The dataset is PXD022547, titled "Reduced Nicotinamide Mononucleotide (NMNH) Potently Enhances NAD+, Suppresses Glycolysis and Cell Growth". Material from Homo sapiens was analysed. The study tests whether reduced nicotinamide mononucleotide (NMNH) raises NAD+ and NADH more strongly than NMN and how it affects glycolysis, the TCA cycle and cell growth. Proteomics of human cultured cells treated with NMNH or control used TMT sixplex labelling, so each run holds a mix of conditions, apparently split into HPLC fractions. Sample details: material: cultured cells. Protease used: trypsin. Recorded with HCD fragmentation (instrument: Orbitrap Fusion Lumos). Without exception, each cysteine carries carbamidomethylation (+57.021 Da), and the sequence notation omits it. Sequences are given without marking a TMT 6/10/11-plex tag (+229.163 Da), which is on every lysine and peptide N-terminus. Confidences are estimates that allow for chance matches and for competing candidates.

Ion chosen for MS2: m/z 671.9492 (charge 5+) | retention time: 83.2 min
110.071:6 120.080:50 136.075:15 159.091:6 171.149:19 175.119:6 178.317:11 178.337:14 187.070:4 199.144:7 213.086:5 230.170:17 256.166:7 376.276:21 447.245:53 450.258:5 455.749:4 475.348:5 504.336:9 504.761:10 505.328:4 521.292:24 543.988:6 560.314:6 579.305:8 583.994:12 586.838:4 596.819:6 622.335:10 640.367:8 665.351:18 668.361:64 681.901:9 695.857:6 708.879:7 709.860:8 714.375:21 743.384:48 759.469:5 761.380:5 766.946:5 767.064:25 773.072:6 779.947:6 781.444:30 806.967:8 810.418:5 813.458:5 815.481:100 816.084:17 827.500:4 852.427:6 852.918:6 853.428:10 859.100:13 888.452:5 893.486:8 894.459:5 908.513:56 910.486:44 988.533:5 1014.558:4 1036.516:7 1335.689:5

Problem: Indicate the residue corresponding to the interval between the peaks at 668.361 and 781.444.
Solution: They sit 113.083 apart, and that matches leucine or isoleucine (L/I) (residue mass 113.084).

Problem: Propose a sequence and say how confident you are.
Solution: GYAFIEFASFEDAKEALN[+0.9840]SCNKR [0.95]

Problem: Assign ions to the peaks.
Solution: 175.119 -> y1 +R | 893.486 -> y5 | 447.245 -> y5^2+ | 504.761 -> y6^2+ +N[+0.9840] | 596.819 -> y8^2+ +AL | 560.314 -> y10^3+ +KE | 583.994 -> y11^3+ +A | 622.335 -> y12^3+ +D | 665.351 -> y13^3+ +E | 714.375 -> y14^3+ +F | 743.384 -> y15^3+ +S | 767.064 -> y16^3+ +A | 816.084 -> y17^3+ +F | 859.100 -> y18^3+ +E | 450.258 -> b2 +GY | 521.292 -> b3 +A | 668.361 -> b4 +F | 781.444 -> b5 +I | 910.486 -> b6 +E | 1335.689 -> y19-H2O^2+ | 640.367 -> a4 | 187.070 -> int(DA) | 120.080 -> imm F | 136.075 -> imm Y | 230.170 -> tag ion

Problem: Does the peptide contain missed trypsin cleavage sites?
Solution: Yes, 2: after K14 and K22.

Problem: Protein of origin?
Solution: Nucleolin (NCL, P19338), residues 524 to 546.